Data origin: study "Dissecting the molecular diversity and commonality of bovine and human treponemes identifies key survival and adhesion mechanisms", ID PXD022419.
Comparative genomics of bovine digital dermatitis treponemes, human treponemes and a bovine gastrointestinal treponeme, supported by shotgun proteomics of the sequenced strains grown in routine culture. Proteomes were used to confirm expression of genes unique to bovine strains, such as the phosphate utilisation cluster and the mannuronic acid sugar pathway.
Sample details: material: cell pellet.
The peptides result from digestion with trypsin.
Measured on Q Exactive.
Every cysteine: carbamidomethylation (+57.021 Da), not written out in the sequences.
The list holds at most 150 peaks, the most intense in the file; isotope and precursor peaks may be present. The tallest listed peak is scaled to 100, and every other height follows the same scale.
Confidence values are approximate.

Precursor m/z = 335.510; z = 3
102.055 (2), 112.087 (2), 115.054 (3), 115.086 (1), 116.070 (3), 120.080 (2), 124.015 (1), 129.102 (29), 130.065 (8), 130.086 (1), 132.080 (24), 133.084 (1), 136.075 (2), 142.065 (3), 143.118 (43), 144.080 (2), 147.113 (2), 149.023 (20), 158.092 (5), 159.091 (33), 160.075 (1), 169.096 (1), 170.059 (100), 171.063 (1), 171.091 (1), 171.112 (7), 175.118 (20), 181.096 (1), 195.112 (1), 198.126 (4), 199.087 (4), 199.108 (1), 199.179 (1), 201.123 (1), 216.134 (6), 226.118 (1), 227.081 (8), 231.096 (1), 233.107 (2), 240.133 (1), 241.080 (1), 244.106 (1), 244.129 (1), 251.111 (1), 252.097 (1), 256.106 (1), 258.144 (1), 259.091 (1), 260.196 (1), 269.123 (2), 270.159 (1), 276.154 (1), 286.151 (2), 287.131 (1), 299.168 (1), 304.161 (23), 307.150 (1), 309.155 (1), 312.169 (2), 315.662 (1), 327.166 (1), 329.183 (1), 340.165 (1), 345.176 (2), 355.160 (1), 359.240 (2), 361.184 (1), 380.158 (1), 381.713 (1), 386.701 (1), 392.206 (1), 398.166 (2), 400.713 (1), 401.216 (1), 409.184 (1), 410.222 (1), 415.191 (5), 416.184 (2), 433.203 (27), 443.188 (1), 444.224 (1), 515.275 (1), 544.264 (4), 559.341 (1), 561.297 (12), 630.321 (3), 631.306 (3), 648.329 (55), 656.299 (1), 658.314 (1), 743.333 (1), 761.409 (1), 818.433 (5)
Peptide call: WGISKEER, 0.99
Mods: none; Chemical formula: C44H69N13O14; Cleavages seen: 7 of 7; Protein: Glutaconate CoA-transferase subunit A (HMPREF9195_01431, A0AA87NU66); Residues: 135-142; Measured neutral mass: 1003.508 Da; Residues the ladder does not order: none
Ion assignments:
m/z 175.118: y1
m/z 304.161: y2
m/z 433.203: y3
m/z 561.297: y4
m/z 648.329: y5
m/z 761.409: y6
m/z 818.433: y7
m/z 244.106: b2
m/z 444.224: b4
m/z 158.092: y1-NH3
m/z 286.151: y2-H2O
m/z 287.131: y2-NH3
m/z 415.191: y3-H2O
m/z 630.321: y5-H2O
m/z 631.306: y5-NH3
m/z 315.662: y5-H2O++
m/z 400.713: y7-H2O++
m/z 143.118: int GI-CO
m/z 171.112: int GI
m/z 201.123: int IS
m/z 216.134: int SK
m/z 231.096: int EE-CO
m/z 240.133: int KE-H2O
m/z 241.080: int EE-H2O
m/z 258.144: int KE
m/z 259.091: int EE
m/z 327.166: int SKE-H2O
m/z 345.176: int SKE
m/z 102.055: imm E
m/z 112.087: imm R-NH3
m/z 159.091: imm W